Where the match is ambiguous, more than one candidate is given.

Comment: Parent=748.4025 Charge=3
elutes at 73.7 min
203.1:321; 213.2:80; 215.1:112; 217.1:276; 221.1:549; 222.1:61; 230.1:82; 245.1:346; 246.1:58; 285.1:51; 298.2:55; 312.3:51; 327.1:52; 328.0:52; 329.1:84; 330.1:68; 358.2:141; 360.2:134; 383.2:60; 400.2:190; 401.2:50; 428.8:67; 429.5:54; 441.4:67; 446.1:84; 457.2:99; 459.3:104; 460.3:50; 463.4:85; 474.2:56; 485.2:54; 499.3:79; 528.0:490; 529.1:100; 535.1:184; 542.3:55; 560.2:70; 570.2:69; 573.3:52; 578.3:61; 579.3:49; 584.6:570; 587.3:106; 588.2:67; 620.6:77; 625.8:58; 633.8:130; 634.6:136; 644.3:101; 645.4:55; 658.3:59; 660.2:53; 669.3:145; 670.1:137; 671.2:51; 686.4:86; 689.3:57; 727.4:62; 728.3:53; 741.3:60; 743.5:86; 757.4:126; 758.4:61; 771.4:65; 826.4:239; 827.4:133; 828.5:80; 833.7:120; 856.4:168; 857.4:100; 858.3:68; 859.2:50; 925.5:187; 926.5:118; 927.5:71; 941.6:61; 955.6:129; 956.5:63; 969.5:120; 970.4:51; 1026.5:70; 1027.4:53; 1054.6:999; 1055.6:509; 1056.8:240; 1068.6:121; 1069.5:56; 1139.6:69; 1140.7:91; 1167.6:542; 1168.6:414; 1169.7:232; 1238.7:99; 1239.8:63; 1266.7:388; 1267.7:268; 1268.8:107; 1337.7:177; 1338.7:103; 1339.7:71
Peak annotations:
* 221.1 = y2 +TT
* 578.3 = y5 +PFI
* 312.3 = b3 +VVL
* 826.4 = b7
* 925.5 = b8 +V
* 463.4 = b8²⁺
* 1054.6 = b9 +E
* 528.0 = b9²⁺
* 1167.6 = b10 +L
* 584.6 = b10²⁺
* 1266.7 = b11 +V
* 633.8 = b11²⁺
* 1337.7 = b12 +A
* 669.3 = b12²⁺
* 833.7 = b15²⁺ +VND
* 955.6 = b17²⁺ +PF
* 203.1 = y2-H2O
* 1026.5 = a9
* 827.4 = b7+i
* 926.5 = b8+i
* 1055.6 = b9+i
* 1168.6 = b10+i
* 1267.7 = b11+i
* 1338.7 = b12+i
Suggested sequence: VVLQRDDVELVAVNDPFITT (prob. 0.99)
Elemental formula: C100H163N25O33
Monoisotopic mass: 2242.1845 Da
Precursor mass error: +0.5 ppm
Share of listed intensity explained: 50%
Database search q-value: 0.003
Observed mass: 2242.186 Da
Specificity: one end was not made by the enzyme

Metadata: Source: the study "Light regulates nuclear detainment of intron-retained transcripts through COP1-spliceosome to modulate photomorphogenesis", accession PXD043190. Species sampled: Arabidopsis thaliana. Sample conditions: genotype: DCS5 overexpression (YFP tag); treatment: immunoprecipitation bait DCS5 (YFP tag). Peptides were produced with trypsin as the protease. Mass spectrometer: Orbitrap Fusion. Fragmentation method: HCD. MS2 resolution: low (0.5 m/z tolerance).